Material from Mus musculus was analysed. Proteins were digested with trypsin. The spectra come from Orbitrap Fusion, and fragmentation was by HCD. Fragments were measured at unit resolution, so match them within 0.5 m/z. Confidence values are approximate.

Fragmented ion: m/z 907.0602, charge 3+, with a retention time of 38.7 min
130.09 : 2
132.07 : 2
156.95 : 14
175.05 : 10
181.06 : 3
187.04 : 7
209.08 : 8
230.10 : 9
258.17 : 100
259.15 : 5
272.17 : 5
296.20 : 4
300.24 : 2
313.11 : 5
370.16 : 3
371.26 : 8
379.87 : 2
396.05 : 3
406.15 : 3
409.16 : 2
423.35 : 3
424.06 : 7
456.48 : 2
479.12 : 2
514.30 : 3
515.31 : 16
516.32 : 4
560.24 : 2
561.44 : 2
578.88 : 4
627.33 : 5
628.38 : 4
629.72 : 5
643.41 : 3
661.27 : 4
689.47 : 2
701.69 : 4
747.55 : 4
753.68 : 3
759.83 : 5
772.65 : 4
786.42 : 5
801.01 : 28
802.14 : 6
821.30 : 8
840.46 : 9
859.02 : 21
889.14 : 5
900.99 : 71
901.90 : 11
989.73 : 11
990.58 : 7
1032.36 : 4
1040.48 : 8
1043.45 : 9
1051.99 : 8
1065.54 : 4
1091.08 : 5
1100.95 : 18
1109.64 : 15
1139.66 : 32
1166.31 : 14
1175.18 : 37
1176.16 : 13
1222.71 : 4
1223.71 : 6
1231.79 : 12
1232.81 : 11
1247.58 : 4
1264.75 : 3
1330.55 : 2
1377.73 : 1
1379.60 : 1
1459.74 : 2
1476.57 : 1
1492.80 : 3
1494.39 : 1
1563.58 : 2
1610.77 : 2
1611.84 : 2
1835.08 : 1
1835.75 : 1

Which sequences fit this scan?
AWIMDEEEDGEEEGAGGRQDPSRR
Certainty: confident
Also possible: none found

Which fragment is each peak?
{"175.05": "y1+", "230.10": "a2+", "258.17": "b2+", "313.11": "y2-H2O+", "371.26": "b3+", "515.31": "y4+", "516.32": "y4+ M+1", "578.88": "y11++", "643.41": "y12++", "772.65": "y14++", "801.01": "y15++", "900.99": "parent-H2O+++", "1051.99": "y19++", "1100.95": "y20-NH3++ or y20-H2O++", "1109.64": "y20++", "1139.66": "y11-NH3+", "1166.31": "y21-H2O++ or y21-NH3++", "1175.18": "y21++", "1222.71": "y22-H2O++", "1231.79": "y22++", "1563.58": "b13+"}